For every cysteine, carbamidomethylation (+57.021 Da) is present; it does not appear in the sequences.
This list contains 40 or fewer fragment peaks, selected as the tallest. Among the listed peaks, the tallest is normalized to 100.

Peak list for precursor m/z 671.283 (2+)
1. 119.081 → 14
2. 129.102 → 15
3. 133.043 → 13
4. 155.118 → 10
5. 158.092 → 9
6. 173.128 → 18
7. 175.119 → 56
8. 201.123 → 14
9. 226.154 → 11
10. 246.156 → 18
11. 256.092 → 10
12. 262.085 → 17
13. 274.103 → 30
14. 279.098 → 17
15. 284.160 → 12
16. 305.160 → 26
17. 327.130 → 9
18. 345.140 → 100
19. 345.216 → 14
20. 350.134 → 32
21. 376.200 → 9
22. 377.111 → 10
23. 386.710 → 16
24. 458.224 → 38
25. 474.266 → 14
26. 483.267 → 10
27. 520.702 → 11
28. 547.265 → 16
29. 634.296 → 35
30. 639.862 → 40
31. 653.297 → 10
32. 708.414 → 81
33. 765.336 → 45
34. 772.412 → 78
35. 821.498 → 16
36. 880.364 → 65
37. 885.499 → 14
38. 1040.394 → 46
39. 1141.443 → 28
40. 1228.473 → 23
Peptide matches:
* LSTCDMCEVAR, 99%
PTMs: only the fixed ones
Bond coverage: 9 of 10
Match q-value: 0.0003
Protein: AMP deaminase 1 (Ampd1, Q3V1D3)
Position in protein: 672-682
Taxon: Mus musculus
Order not fixed by the main ion series: E8-V9
Peak annotations:
175.12 → y1
246.16 → y2
474.27 → y4
634.30 → y5
765.34 → y6
880.36 → y7
1040.39 → y8
520.70 → y8^2
1141.44 → y9
1228.47 → y10
201.12 → b2
158.09 → y1-NH3
284.16 → b3-H2O
173.13 → a2
377.11 → int(TCD)
133.04 → Imm-C(cam)

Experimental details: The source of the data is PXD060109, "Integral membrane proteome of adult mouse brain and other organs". The sample was prepared from Mus musculus. Sample details: genotype: wild type; material: skeletal muscle; extract: integral membrane fraction (carbonate-extracted); time: adult. Proteins were proteolysed with trypsin.